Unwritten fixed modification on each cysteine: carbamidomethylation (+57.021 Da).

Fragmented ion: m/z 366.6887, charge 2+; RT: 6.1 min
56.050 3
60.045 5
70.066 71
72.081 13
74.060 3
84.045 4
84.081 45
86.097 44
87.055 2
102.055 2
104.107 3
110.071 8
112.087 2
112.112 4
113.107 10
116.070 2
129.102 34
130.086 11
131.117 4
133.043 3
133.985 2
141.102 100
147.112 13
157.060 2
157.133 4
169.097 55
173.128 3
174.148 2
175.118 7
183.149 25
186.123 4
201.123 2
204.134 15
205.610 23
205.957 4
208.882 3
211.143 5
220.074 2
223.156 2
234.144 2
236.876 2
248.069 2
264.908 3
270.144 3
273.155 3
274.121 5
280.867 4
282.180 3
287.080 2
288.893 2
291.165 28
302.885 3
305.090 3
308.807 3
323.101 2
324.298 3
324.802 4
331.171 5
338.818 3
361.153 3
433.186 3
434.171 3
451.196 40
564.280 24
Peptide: [+26.0157]-AAICSGK
Posterior probability: 85%
Runners-up: none
Theoretical neutral mass: 731.3636 Da
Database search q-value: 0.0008
Observed mass: 731.363 Da
Order not shown by the fragments: A1-A2
Matched peaks:
m/z 60.045: Imm-S
m/z 70.066: a(1)+
m/z 84.081: Imm-K-NH3
m/z 86.097: Imm-L/I
m/z 129.102: y(1)-H2O+
m/z 130.086: y(1)-NH3+
m/z 133.043: Imm-C(cam)
m/z 141.102: a(2)+
m/z 147.112: y(1)+
m/z 169.097: b(2)+
m/z 186.123: y(2)-H2O+
m/z 204.134: y(2)+
m/z 220.074: int. CS-CO
m/z 248.069: int. CS
m/z 273.155: y(3)-H2O+
m/z 274.121: int. IC
m/z 282.180: b(3)+
m/z 287.080: int. CSG-H2O
m/z 291.165: y(3)+
m/z 305.090: int. CSG
m/z 361.153: int. ICS
m/z 433.186: y(4)-H2O+
m/z 434.171: y(4)-NH3+
m/z 451.196: y(4)+
m/z 564.280: y(5)+

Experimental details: The sample was taken from Mus musculus. Sample details: genotype: wild type; treatment: IgG control pull-down. The digestion used trypsin. Fragmentation by HCD; spectra measured on Q Exactive.